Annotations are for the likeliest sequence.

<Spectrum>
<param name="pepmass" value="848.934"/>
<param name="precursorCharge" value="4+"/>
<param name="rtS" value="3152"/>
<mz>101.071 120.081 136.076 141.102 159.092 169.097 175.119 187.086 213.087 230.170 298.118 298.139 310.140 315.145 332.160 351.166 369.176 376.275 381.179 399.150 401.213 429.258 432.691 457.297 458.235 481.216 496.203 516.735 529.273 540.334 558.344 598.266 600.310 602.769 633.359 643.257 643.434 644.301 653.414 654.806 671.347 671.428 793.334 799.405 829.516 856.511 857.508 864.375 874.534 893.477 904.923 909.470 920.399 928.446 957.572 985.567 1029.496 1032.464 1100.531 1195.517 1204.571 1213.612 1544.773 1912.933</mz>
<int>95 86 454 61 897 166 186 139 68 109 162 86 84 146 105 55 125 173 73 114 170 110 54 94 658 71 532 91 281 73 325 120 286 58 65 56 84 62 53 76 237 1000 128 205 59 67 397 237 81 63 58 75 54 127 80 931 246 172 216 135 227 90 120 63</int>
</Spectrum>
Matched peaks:
m/z 175.119: y1 +R
m/z 401.213: y3 +PE
m/z 458.235: y4 +G
m/z 529.273: y5 +A
m/z 600.310: y6 +A
m/z 671.347: y7 +A
m/z 799.405: y8 +Q
m/z 928.446: y9 +E
m/z 1029.496: y10 +T
m/z 1100.531: y11 +A
m/z 1213.612: y12 +L
m/z 1544.773: y15 +PAY
m/z 1912.933: y19
m/z 1204.571: y24 2+
m/z 457.297: b3 +[+229.1629]-GGL
m/z 558.344: b4 +T
m/z 671.428: b5 +L
m/z 857.508: b6 +W
m/z 985.567: b7 +Q
m/z 540.334: b4-H2O
m/z 653.414: b5-H2O
m/z 643.434: a5
m/z 829.516: a6
m/z 957.572: a7
m/z 141.102: internal-PA-CO
m/z 169.097: internal-PA
m/z 213.087: internal-PD
m/z 298.139: internal-PAE
m/z 310.140: internal-PPD
m/z 315.145: internal-WQ
m/z 332.160: internal-PAY
m/z 369.176: internal-PAEA
m/z 381.179: internal-PPDA
m/z 399.150: internal-PDAD
m/z 496.203: internal-PPDAD
m/z 101.071: immonium Q
m/z 136.076: immonium Y
m/z 159.092: immonium W
m/z 230.170: tag ion
ID: [+229.1629]-GGLTLWQPPDADPAEAPAYLATEQAAAGPER
P(correct): 99%
Formula: C148[13C]4H231N38[15N]O49; Calculated monoisotopic mass: 3391.6887 Da; Cleavages seen: 18 of 30; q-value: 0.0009; Order not shown by the fragments: G1-L3, P8-D12, P13-A16, P17-Y19, P29-E30

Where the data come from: This sample is of Oceanidesulfovibrio marinus origin. Experimental condition: run type: fraction series; strain: CS1; material: cells. Digestion was done with trypsin. Which instrument and fragmentation? Q Exactive Plus and HCD.